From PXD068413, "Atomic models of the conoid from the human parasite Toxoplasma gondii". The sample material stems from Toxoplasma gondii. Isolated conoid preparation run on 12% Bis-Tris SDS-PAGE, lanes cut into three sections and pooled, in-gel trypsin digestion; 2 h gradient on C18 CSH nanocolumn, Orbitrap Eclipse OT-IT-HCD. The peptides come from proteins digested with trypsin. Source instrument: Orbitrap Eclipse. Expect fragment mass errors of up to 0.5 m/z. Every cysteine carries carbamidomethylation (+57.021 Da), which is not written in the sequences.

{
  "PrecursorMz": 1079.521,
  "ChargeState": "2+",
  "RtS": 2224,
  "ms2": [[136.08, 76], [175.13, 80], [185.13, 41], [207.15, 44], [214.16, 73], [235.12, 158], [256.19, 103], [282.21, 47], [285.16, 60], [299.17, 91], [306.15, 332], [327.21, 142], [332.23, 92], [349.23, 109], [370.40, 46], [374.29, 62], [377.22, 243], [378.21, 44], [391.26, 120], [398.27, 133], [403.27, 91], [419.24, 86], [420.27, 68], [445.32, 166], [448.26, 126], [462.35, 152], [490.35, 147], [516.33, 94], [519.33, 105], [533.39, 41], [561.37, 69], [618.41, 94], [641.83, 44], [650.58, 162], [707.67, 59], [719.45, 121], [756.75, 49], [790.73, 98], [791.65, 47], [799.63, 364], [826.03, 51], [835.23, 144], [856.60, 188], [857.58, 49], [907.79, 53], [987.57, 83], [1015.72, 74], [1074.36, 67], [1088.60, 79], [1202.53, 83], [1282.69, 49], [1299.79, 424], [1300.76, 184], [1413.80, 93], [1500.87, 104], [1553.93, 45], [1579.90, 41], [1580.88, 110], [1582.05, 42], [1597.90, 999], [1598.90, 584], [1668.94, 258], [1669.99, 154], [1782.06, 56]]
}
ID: YAAALAPSNPNTMHTVQSER (confidence 0.99)
Mods: none | Formula: C91H144N28O31S | Calculated mass: 2157.0273 Da | Matched intensity: 77% | Bond coverage: 17 of 19 | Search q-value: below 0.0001 | Protein match: Sjogren's syndrome/scleroderma autoantigen 1 (Autoantigen p27) protein (TGME49_212260, S8GEK6) | Location: 312-331 | Measured neutral mass: 2157.027 Da
Interpreted peaks:
* 175.13 = y1
* 207.15 = a2
* 235.12 = b2
* 306.15 = b3
* 349.23 = a4
* 374.29 = y3-17
* 377.22 = b4
* 378.21 = b4 iso1
* 391.26 = y3
* 462.35 = a5
* 490.35 = b5
* 519.33 = y4
* 533.39 = a6
* 561.37 = b6
* 618.41 = y5
* 650.58 = y11^2
* 707.67 = y12^2
* 719.45 = y6
* 790.73 = y14-18^2
* 799.63 = y14^2
* 826.03 = y15-18^2
* 835.23 = y15^2
* 856.60 = y7
* 857.58 = y7 iso1
* 987.57 = y8
* 1088.60 = y9
* 1202.53 = y10
* 1282.69 = y11-17
* 1299.79 = y11
* 1300.76 = y11 iso1
* 1413.80 = y12
* 1500.87 = y13
* 1579.90 = y14-18
* 1580.88 = y14-17
* 1582.05 = y14-17 iso1
* 1597.90 = y14
* 1598.90 = y14 iso1
* 1668.94 = y15
* 1669.99 = y15 iso1
* 1782.06 = y16